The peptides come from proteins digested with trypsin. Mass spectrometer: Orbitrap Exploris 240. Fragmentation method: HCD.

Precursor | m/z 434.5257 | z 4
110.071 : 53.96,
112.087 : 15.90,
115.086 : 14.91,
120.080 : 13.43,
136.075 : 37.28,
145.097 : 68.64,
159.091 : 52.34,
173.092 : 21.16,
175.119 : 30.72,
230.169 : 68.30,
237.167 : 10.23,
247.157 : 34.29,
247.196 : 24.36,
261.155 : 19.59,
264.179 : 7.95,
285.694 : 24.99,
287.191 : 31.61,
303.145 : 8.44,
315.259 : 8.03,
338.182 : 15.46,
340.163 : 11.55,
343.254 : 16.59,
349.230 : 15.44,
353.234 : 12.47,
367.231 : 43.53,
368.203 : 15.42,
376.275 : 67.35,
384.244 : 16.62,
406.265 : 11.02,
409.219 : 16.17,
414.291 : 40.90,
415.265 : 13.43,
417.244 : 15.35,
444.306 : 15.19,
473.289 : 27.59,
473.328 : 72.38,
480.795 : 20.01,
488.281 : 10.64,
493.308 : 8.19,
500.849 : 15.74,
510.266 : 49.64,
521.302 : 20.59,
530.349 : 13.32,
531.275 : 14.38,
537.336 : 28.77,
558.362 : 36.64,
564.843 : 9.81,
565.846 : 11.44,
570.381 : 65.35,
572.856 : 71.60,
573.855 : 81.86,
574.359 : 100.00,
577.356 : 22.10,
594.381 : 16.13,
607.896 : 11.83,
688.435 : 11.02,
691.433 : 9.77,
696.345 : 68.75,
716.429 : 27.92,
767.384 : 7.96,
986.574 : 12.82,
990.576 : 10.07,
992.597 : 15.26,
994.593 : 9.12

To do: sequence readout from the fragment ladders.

Taking the precursor at m/z 434.5257 with its charge of 4+, we get a neutral mass of 1734.074 Da.

y ladder from the C-terminus, baseline water + proton = 19.018:
y1 376.275: +357.257 = K(+229.16)
y2 473.328: +97.053 = P
y3 530.349: +57.021 = G
Mass difference, last y ion to MH+: 1204.73 = a gap (residues unknown)

From the N-terminus, the b series, with one proton (1.007) as its origin:
b1 287.191: +286.184 = G with the terminal +229.16
b2 384.244: +97.053 = P
b3 521.302: +137.058 = H

Joining the ladders at b 521.302 and y 530.349: 684.44 = a gap (residues unknown)

That gives (tmt)-GPH[684.44]GPK(tmt); these steps do not settle the rest.

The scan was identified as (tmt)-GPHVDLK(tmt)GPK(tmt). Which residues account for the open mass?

- VDLK(tmt): calculated 684.437, observed 684.44
Its calculated mass is 1734.076 Da, and the precursor gives 1734.074.

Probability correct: 0.99
Peak identities: 376.275 [y1+], 473.328 [y2+], 237.167 [y2++], 530.349 [y3+], 444.306 [y4++], 500.849 [y5++], 558.362 [y6++], 607.896 [y7++], 287.191 [b1+], 384.244 [b2+], 521.302 [b3+], 261.155 [b3++], 368.203 [b5++], 493.308 [a3+], 110.071 [imm(H)], 230.169 [intact tag]